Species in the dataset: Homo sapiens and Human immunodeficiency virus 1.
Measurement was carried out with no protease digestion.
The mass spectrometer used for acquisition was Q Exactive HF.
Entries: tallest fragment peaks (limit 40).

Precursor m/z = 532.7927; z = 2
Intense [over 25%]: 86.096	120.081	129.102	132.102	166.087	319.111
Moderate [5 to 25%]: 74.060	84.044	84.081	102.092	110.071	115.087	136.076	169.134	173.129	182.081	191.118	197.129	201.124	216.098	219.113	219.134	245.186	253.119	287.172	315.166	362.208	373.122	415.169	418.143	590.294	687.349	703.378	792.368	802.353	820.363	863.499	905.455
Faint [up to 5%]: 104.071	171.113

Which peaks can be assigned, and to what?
{"y1 +F": 166.087, "y3 +PV": 362.208, "y7": 863.499, "b5": 590.294, "b6 +L": 703.378, "internal-PV-CO": 169.134, "internal-PV": 197.129, "imm. K-NH3": 84.081, "imm. L/I": 86.096, "imm. F": 120.081, "imm. Y": 136.076}

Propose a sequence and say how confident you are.
NSKYPLPVF (0.95)

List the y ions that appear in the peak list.
y1, y3 and y7.

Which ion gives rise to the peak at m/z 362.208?
The ion y3 gives the peak at m/z 362.208; it corresponds to the last 3 residues (PVF), charge 1+.

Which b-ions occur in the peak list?
b5 and b6.

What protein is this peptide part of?
C-myc promoter-binding protein (DENND4A, Q7Z401, Homo sapiens), residues 247 to 255.